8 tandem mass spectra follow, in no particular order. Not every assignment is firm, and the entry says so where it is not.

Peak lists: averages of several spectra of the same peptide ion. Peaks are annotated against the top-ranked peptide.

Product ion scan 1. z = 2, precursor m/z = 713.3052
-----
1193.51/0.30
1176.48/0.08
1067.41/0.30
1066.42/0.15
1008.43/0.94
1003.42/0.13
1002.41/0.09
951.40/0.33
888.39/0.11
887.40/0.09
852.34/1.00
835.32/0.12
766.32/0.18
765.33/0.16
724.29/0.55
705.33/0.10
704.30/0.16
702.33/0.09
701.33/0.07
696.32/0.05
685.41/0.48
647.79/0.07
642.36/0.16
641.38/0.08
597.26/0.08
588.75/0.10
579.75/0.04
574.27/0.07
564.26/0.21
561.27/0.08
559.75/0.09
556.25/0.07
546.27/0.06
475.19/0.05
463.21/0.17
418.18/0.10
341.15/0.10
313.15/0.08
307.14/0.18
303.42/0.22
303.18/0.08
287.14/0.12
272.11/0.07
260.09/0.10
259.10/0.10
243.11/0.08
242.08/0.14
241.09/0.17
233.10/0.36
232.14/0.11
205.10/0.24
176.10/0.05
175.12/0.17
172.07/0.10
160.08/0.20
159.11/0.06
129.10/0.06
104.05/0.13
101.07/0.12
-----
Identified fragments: 175.12 is y(1) +R | 303.18 is y(2) +Q | 463.21 is y(3) +C(cam) | 564.26 is y(4) +T | 724.29 is y(5) +C(cam) | 852.34 is y(6) +Q | 1008.43 is y(8) +GV | 1193.51 is y(10) +GQ | 597.26 is y(10)^2+ | 647.79 is y(11)^2+ +T | 233.10 is b(2) +MT | 418.18 is b(4) +GQ | 475.19 is b(5) +G | 574.27 is b(6) +V | 702.33 is b(7) +Q | 835.32 is y(6)-17 | 559.75 is y(9)-18^2+ | 588.75 is y(10)-17^2+ | 272.11 is b(3)-18 | 556.25 is b(6)-18 | 205.10 is a(2) | 546.27 is a(6) | 704.30 is parent-18^2+ | 243.11 is int. GQG | 287.14 is int. TGQ | 101.07 is Imm-Q | 104.05 is Imm-M
Call: MTGQGVQC(cam)TC(cam)QR
Confidence: near certain
Close rivals: -
Chemical formula: C53H92N20O20S3

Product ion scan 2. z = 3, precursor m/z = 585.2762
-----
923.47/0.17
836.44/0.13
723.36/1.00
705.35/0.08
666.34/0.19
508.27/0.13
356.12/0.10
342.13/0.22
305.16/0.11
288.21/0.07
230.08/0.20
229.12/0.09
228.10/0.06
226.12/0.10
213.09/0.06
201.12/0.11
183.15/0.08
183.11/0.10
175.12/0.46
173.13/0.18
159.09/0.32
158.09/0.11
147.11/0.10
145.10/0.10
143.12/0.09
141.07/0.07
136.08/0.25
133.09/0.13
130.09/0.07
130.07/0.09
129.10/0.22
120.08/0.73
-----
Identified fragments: 175.12 is y(1) +R | 508.27 is y(3) +WF | 666.34 is y(5) +SA | 723.36 is y(6) +G | 836.44 is y(7) +I | 923.47 is y(8) +S | 230.08 is b(2) +ND | 158.09 is y(1)-17 | 305.16 is y(2)-17 | 705.35 is y(6)-18 | 356.12 is b(4)-18 | 173.13 is int. SI-28 | 183.11 is int. SI-18 | 201.12 is int. SI | 229.12 is int. ID | 120.08 is Imm-F | 159.09 is Imm-W
Call: NDSGIDASASIGSAWFR
Confidence: very likely
Close rivals: -
Chemical formula: C75H112N22O27

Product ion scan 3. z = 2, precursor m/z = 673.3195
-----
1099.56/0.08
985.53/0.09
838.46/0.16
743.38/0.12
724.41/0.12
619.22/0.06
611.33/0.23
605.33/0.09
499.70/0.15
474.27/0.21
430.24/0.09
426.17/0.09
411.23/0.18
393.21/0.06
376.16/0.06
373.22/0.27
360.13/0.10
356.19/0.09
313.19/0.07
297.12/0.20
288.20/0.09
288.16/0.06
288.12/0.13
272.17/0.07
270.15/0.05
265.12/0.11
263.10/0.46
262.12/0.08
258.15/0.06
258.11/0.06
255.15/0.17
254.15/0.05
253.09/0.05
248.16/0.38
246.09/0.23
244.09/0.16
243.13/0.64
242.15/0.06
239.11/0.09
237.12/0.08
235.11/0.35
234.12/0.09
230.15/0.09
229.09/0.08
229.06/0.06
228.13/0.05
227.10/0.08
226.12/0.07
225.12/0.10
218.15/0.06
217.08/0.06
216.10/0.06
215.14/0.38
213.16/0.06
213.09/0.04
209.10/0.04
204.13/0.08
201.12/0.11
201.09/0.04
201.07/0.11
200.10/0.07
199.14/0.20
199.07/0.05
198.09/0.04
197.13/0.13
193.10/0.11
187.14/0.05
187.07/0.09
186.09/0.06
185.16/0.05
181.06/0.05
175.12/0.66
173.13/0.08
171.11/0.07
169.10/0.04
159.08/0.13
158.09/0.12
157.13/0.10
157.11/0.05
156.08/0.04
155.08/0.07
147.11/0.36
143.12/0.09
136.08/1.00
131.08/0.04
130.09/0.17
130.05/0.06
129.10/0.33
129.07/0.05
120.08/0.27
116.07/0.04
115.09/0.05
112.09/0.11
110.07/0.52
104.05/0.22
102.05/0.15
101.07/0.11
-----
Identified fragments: 175.12 is y(1) +R | 373.22 is y(3) +PT | 474.27 is y(4) +T | 611.33 is y(5) +H | 724.41 is y(6) +L | 838.46 is y(7) +N | 985.53 is y(8) +F | 246.09 is b(2) +MN | 157.11 is y(1)-18 | 158.09 is y(1)-17 | 356.19 is y(3)-17 | 229.06 is b(2)-17 | 104.05 is Imm-M | 110.07 is Imm-H | 112.09 is Imm-R-17 | 120.08 is Imm-F
Call: MNN(deam)FNLHTPTR
Confidence: likely
Close rivals: MN(deam)NFNLHTPTR (long shot)
Localization is not certain.

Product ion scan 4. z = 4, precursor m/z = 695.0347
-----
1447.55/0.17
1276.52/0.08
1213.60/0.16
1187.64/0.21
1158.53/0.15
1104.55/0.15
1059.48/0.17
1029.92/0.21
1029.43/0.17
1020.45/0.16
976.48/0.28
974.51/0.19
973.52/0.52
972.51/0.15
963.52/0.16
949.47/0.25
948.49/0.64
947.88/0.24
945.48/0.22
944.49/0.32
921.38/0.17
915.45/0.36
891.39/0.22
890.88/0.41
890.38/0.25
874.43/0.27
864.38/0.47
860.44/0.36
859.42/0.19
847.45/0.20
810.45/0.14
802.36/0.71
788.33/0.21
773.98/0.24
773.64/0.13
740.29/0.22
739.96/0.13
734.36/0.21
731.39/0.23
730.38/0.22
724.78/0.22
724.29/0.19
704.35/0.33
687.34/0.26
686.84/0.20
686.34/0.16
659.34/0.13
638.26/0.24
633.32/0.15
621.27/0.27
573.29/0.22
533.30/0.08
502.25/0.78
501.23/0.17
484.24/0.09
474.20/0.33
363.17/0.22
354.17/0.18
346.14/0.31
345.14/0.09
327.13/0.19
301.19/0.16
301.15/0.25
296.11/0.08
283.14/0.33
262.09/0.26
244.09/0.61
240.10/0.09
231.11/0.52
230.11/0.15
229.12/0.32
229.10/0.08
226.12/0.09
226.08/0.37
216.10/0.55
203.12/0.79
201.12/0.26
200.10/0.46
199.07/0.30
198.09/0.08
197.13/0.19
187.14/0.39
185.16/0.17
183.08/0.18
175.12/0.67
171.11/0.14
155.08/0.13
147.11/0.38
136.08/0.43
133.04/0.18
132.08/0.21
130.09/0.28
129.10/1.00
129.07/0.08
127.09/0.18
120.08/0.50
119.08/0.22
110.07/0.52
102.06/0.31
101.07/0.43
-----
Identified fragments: 175.12 is y(1) +R | 633.32 is y(5) | 704.35 is y(6) +A | 864.38 is y(7) +C(cam) | 501.23 is y(8)^2+ +H | 638.26 is y(11)^2+ +GC(cam)G | 1447.55 is y(13) +GD | 724.29 is y(13)^2+ | 788.33 is y(14)^2+ +K | 890.38 is y(16)^2+ +GF | 947.88 is y(17)^2+ +N(deam) | 1029.43 is y(18)^2+ +Y | 739.96 is y(19)^3+ +C(cam) | 773.64 is y(20)^3+ +T | 102.06 is Imm-E | 110.07 is Imm-H | 120.08 is Imm-F | 133.04 is Imm-C(cam) | 136.08 is Imm-Y | 724.78 is y(13)^2+ iso1 | 740.29 is y(19)^3+ iso1 | 773.98 is y(20)^3+ iso1 | 890.88 is y(16)^2+ iso1 | 891.39 is y(16)^2+ iso2 | 1029.92 is y(18)^2+ iso1
Call: N(deam)ETLTC(cam)YN(deam)GFKGDGC(cam)GHC(cam)AAC(cam)NLR
Confidence: near certain
Close rivals: -
Chemical formula: C111H169N35O41S4

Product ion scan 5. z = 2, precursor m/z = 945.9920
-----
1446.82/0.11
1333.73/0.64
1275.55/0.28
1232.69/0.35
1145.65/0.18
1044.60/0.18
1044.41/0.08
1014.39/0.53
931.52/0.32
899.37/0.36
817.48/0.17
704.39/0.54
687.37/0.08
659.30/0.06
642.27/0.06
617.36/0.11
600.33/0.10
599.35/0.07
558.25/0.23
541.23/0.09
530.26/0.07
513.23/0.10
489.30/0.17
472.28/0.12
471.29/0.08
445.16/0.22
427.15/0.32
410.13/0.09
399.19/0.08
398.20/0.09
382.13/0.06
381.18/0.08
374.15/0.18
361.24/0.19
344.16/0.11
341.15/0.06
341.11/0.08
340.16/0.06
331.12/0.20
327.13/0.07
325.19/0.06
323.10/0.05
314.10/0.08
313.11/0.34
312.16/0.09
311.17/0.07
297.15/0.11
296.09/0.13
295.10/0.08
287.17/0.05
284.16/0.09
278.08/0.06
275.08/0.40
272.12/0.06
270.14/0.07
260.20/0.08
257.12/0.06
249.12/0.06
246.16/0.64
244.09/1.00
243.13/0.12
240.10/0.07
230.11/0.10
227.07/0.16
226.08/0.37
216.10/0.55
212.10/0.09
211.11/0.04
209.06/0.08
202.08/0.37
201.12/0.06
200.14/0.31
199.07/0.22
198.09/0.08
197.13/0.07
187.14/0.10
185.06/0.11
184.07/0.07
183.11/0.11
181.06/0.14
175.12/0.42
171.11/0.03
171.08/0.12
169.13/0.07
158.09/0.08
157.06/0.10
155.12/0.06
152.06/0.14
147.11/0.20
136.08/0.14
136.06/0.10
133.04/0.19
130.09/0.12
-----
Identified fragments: 147.11 is y(1) +K | 260.20 is y(2) +L | 361.24 is y(3) +T | 489.30 is y(4) +Q | 617.36 is y(5) +Q | 704.39 is y(6) +S | 817.48 is y(7) +I | 931.52 is y(8) +N | 1044.60 is y(9) +L | 1145.65 is y(10) +T | 1232.69 is y(11) +S | 1333.73 is y(12) +T | 1446.82 is y(13) +I | 244.09 is b(2) +NE | 331.12 is b(3) +S | 445.16 is b(4) +N | 558.25 is b(5) +I | 659.30 is b(6) +T | 130.09 is y(1)-17 | 471.29 is y(4)-18 | 472.28 is y(4)-17 | 599.35 is y(5)-18 | 600.33 is y(5)-17 | 687.37 is y(6)-17 | 226.08 is b(2)-18 | 227.07 is b(2)-17 | 313.11 is b(3)-18 | 314.10 is b(3)-17 | 427.15 is b(4)-18 | 541.23 is b(5)-17 | 642.27 is b(6)-17 | 216.10 is a(2) | 530.26 is a(5) | 183.11 is int. IS-18 | 184.07 is int. SN-18 | 201.12 is int. IS | 202.08 is int. SN | 212.10 is int. QT-18 | 230.11 is int. QT | 257.12 is int. QQ | 344.16 is int. SQQ
Call: NESNITSTLNISQQTLK
Confidence: near certain
Close rivals: -
Chemical formula: C78H135N23O31

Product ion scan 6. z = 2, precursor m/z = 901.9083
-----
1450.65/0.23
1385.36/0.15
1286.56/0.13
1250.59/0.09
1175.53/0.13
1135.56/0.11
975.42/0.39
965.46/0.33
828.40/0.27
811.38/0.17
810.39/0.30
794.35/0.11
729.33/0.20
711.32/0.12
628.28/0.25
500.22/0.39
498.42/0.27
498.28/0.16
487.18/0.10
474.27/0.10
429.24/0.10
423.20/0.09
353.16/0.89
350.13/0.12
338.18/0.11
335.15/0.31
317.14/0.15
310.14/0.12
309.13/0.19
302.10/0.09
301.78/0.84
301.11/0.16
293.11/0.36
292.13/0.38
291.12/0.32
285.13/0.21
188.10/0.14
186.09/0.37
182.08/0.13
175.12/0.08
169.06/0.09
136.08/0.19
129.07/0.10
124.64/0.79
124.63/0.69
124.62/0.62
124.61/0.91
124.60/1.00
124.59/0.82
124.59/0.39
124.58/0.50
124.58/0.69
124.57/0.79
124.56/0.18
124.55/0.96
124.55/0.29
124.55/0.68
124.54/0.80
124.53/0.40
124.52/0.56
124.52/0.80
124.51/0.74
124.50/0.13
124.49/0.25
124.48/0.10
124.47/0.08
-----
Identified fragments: 182.08 is y(1) +Y | 310.14 is y(2) +Q | 975.42 is y(9) | 1175.53 is y(11) +TV | 1450.65 is y(13) +FQ | 353.16 is b(3) +NTH | 500.22 is b(4) +F | 628.28 is b(5) +Q | 729.33 is b(6) +T | 828.40 is b(7) +V | 965.46 is b(8) +H | 1135.56 is b(10) +GL | 1250.59 is b(11) +D | 292.13 is y(2)-18 | 293.11 is y(2)-17 | 350.13 is y(3)-17 | 1286.56 is y(12)-17 | 335.15 is b(3)-18 | 711.32 is b(6)-18 | 810.39 is b(7)-18 | 188.10 is a(2) | 301.11 is int. DGQ | 302.10 is int. DAD | 338.18 is int. TVH | 423.20 is int. HGLD | 136.08 is Imm-Y | 811.38 is b(7)-18 iso1
Call: NTHFQTVHGLDADGQY
Confidence: near certain
Close rivals: -
Chemical formula: C78H111N23O27

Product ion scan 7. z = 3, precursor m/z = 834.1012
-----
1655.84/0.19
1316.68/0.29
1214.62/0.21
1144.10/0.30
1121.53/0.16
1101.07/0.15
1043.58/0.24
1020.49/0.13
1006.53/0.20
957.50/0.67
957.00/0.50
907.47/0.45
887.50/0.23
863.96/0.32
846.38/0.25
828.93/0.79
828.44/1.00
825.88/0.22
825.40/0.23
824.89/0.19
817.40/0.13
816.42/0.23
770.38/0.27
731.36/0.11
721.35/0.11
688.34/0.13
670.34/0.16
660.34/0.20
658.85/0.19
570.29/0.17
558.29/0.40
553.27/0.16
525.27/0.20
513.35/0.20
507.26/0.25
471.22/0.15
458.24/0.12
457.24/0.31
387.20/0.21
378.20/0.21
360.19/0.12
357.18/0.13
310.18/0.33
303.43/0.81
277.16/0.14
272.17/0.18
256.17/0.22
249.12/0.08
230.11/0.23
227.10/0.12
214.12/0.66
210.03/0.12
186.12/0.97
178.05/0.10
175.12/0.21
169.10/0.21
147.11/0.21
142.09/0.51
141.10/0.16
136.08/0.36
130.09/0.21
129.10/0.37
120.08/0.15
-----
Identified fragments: 175.12 is y(1) +R | 272.17 is y(2) +P | 513.35 is y(4) +KL | 887.50 is y(8) | 1043.58 is y(10) +GV | 1316.68 is y(13) +SDA | 658.85 is y(13)^2+ | 1655.84 is y(16) +PEL | 828.44 is y(16)^2+ | 863.96 is y(17)^2+ +A | 907.47 is y(18)^2+ +S | 957.00 is y(19)^2+ +V | 1006.53 is y(20)^2+ +V | 1144.10 is y(23)^2+ +SST | 214.12 is b(2) +NV | 471.22 is b(5)-18 | 570.29 is b(6)-18 | 670.34 is b(7)-17 | 186.12 is a(2) | 828.93 is y(16)^2+ iso1 | 957.50 is y(19)^2+ iso1
Call: NVSSTVVSAPELSDAGVTASDKLPR
Confidence: near certain
Close rivals: -
Chemical formula: C105H178N30O40

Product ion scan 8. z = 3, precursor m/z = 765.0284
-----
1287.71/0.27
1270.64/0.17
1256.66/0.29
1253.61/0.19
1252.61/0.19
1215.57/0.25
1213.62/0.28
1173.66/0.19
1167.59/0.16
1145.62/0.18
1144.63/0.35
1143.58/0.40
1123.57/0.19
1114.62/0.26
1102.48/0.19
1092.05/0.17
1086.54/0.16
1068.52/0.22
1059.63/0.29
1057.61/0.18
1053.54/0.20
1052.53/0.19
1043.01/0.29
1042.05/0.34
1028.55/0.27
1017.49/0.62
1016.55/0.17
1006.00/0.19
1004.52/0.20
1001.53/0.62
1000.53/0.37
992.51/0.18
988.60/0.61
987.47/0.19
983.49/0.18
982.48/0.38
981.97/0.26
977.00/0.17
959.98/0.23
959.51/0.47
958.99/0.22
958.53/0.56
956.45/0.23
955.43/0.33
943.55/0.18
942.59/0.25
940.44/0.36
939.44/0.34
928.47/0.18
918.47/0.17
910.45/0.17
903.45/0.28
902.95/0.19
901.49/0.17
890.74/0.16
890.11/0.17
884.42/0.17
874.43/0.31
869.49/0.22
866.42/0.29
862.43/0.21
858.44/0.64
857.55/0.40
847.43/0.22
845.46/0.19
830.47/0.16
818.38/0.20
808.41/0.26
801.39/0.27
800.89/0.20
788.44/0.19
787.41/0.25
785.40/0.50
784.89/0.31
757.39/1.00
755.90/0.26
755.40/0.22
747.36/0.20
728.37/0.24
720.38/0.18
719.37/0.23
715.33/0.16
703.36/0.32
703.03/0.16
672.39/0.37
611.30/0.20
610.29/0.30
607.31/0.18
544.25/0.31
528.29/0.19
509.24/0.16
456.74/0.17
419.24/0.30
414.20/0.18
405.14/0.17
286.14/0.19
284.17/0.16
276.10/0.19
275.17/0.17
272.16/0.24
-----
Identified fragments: 801.39 is y(6) | 987.47 is y(7) +W | 1215.57 is y(9) +LD | 800.89 is y(13)^2+ | 874.43 is y(14)^2+ +F | 981.97 is y(16)^2+ +SQ | 1017.49 is y(17)^2+ +A | 982.48 is y(16)^2+ iso1
Call: MQASQFSAQVLDWYDKYGR
Confidence: very likely
Close rivals: -
Chemical formula: C103H149N27O31S

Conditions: Sample species: Escherichia coli. Fragmentation mode: HCD.